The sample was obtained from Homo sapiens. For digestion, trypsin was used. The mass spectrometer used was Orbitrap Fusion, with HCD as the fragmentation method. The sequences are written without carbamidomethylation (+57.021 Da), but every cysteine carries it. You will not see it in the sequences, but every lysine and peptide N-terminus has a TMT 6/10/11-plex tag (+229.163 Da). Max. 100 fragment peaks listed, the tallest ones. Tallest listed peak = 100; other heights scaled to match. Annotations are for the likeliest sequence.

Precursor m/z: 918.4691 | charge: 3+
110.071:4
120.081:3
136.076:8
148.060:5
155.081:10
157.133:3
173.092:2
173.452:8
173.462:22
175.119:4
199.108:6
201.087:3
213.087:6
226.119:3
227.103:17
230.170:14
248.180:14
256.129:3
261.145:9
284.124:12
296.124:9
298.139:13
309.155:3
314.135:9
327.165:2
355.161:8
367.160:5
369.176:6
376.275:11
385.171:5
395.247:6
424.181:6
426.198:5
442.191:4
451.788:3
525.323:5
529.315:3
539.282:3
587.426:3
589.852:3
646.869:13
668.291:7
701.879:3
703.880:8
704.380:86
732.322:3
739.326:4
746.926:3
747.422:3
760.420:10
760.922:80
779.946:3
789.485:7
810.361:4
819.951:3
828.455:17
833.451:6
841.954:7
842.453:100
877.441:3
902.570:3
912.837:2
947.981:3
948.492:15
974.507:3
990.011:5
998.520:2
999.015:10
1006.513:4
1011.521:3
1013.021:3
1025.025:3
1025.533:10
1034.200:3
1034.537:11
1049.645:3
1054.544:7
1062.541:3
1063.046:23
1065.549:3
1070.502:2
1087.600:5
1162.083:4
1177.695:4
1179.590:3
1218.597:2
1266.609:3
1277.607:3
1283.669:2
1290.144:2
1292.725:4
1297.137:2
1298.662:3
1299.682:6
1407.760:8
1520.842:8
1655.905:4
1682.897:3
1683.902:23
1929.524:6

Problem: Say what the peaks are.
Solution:
- y1, 148.060
- y2, 261.145
- y11, 1070.502
- b1, 587.426
- b3, 789.485
- b3^2+, 395.247
- b4, 902.570
- b4^2+, 451.788
- b5, 1049.645
- b5^2+, 525.323
- b6, 1177.695
- b7, 1292.725
- b7^2+, 646.869
- b8, 1407.760
- b8^2+, 704.380
- b9, 1520.842
- b9^2+, 760.922
- b10, 1683.902
- b10^2+, 842.453
- b12^2+, 948.492
- b13^2+, 999.015
- b14^2+, 1034.537
- b15^2+, 1063.046
- b10-H2O^2+, 833.451
- b13-H2O^2+, 990.011
- b14-H2O^2+, 1025.533
- b15-NH3^2+, 1054.544
- a10, 1655.905
- internal GP, 155.081
- internal TA, 173.092
- internal PE-CO, 199.108
- internal EA, 201.087
- internal PD, 213.087
- internal AGP, 226.119
- internal PE, 227.103
- internal GPE, 284.124
- internal PDT-H2O, 296.124
- internal PEA, 298.139
- internal PDT, 314.135
- internal TAGP, 327.165
- internal AGPE, 355.161
- internal PEAA, 369.176
- internal PDTA, 385.171
- internal PDTAG, 442.191
- imm F, 120.081
- imm Y, 136.076
- cleaved tag, 230.170

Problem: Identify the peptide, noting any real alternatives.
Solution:
#1 KSDLFQDDLYPDTAGPEAALE (99%)

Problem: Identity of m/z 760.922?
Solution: m/z 760.922, ion b9^2+, the first 9 residues (KSDLFQDDL), charge 2+.

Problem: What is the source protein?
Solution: Coronin-1C (CORO1C, Q9ULV4), residues 353 to 373 (other genes whose proteins hold it: 1).

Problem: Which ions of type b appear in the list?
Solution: b1, b3, b4, b5, b6, b7, b8, b9, b10, b12, b13, b14 and b15.